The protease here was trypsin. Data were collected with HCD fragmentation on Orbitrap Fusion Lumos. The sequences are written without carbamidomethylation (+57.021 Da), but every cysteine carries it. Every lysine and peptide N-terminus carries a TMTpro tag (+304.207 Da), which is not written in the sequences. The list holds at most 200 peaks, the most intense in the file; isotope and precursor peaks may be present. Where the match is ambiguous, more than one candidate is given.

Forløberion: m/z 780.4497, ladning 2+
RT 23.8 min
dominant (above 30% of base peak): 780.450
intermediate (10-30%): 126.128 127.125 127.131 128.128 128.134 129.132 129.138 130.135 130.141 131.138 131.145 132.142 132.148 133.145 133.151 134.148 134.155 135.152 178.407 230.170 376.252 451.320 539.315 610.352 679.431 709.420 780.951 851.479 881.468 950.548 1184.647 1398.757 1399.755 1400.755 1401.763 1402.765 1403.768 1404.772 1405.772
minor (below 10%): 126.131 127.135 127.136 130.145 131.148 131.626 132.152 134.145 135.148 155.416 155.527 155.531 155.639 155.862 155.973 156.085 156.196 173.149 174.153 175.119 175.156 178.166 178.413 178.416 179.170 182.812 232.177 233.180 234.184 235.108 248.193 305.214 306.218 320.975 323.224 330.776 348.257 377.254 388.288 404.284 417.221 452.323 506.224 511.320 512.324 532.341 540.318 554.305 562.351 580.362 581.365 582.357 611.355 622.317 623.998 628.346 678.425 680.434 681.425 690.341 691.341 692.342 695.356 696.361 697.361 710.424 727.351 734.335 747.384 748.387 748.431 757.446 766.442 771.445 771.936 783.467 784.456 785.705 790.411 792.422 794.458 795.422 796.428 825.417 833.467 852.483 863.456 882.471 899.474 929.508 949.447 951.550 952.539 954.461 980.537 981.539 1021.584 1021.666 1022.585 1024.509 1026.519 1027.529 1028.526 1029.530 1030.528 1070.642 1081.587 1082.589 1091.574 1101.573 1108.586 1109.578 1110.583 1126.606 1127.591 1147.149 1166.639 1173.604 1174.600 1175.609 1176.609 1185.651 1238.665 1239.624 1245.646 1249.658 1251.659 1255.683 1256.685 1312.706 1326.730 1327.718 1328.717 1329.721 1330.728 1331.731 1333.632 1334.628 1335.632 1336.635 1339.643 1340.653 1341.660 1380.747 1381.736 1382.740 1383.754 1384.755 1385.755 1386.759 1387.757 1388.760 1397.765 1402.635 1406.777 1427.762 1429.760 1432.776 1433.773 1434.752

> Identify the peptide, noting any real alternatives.
AYAVGDVEK (firm, 99%)

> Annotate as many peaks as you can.
780.45 [precursor++], 127.13 [reporter], 132.14 [reporter], 881.47 [b6], 131.15 [reporter], 851.48 [y5], 128.13 [reporter], 610.35 [b3], 780.95 [precursor++ isotope], 131.14 [reporter], 127.13 [reporter], 129.13 [reporter], 126.13 [reporter], 128.13 [reporter], 130.14 [reporter], 133.15 [reporter], 376.25 [b1], 132.15 [reporter], 129.14 [reporter], 130.14 [reporter], 133.15 [reporter], 709.42 [b4], 451.32 [y1], 134.15 [reporter], 679.43 [y3], 134.16 [reporter], 539.32 [b2], 135.15 [reporter], 1184.65 [y8], 950.55 [y6], 1021.58 [y7], 580.36 [y2], 1109.58 [b8], 980.54 [b7], 305.21 [tag ion], 348.26 [a1], 766.44 [b5], 794.46 [y4], 771.45 [precursor-H2O++], 852.48 [y5 isotope], 582.36 [a3], 882.47 [b6 isotope], 1110.58 [b8 isotope], 681.43 [a4], 611.36 [b3 isotope], 511.32 [a2], 1185.65 [y8 isotope], 1022.59 [y7 isotope], 951.55 [y6 isotope], 710.42 [b4 isotope], 680.43 [y3 isotope], 981.54 [b7 isotope], 540.32 [b2 isotope], 952.54 [a7], 452.32 [y1 isotope], 377.25 [b1 isotope], 235.11 [int YA], 581.37 [y2 isotope], 748.43 [b5-H2O], 134.15 [reporter], 132.15 [reporter], 1081.59 [a8], 127.14 [reporter], 135.15 [reporter], 130.15 [reporter], 562.35 [y2-H2O], 833.47 [y5-H2O], 771.94 [precursor-NH3++], 1082.59 [a8 isotope], 1166.64 [y8-H2O], 1091.57 [b8-H2O], 131.15 [reporter], 863.46 [b6-H2O], 306.22 [tag ion isotope], 512.32 [a2 isotope], 127.14 [reporter], 126.13 [reporter]